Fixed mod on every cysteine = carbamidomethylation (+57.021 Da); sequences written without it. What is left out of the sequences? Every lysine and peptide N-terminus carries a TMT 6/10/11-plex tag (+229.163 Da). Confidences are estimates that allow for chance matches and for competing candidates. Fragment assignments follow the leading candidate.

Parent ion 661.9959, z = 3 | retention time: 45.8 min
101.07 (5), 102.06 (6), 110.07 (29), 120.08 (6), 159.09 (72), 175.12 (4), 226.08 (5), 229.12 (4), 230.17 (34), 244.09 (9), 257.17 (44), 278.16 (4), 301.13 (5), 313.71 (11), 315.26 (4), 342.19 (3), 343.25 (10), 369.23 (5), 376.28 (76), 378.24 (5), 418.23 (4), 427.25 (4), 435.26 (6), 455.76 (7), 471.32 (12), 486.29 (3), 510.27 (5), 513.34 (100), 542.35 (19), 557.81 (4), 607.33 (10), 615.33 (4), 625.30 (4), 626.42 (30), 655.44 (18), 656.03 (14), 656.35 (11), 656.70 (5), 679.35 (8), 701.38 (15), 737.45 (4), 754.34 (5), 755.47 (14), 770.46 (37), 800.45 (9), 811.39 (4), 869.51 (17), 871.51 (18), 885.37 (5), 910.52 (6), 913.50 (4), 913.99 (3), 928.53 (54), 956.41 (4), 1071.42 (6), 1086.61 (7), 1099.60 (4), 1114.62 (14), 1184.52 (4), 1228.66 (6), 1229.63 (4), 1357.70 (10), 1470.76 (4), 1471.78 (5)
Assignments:
175.12 y1 +R
510.27 y4 +SFT
625.30 y5 +D
754.34 y6 +Q[Deamidated]
885.37 y7 +M
956.41 y8 +A
1071.42 y9 +D
1184.52 y10 +L
486.29 b2 +QQ
701.38 b4 +SQ
800.45 b5 +V
1099.60 b8 +LDA
101.07 Imm-Q
120.08 Imm-F
230.17 whole tag
Top candidate: QQSQVLDAMQ[Deamidated]DSFTR (probable)
Error: +4.4 ppm; Explained intensity: 13%; Cleavages seen: 10 of 14; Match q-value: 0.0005; Organism: Rattus norvegicus

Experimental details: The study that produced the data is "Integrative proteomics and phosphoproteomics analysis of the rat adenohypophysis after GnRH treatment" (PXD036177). This one is from Rattus norvegicus. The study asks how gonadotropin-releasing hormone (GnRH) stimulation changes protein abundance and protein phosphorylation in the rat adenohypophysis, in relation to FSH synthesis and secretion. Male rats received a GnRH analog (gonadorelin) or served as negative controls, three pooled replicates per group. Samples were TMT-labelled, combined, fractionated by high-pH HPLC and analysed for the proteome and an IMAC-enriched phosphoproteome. Experimental condition: material: adenohypophysis; multiplexed conditions: negative control and GnRH (gonadorelin) treated. Enzyme used for proteolysis: trypsin. Fragmentation was carried out by HCD, with Q Exactive HF as the instrument.